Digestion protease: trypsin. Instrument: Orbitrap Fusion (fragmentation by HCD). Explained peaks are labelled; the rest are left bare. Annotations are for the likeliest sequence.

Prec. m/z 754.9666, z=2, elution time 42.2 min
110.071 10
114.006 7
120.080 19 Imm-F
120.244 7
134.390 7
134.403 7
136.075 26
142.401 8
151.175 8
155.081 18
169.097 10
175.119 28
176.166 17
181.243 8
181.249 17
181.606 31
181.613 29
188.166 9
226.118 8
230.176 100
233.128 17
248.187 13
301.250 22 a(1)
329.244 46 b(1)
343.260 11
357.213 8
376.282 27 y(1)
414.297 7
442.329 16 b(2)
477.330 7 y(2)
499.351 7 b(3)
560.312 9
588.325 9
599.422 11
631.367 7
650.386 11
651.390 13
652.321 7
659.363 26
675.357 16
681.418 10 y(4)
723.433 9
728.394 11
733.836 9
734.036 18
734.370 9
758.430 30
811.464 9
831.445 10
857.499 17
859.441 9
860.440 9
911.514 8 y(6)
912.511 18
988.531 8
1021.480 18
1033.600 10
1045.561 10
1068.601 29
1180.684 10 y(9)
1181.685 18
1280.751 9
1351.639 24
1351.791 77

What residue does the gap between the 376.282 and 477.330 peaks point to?
A difference of 101.048 is observed; it matches threonine (T), residue mass 101.048.

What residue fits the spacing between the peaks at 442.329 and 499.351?
Gap: 57.022 | Match: glycine (G) | Residue mass: 57.021

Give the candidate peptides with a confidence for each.
(+229.16)-VIGVTEGFTK(+229.16) (99%)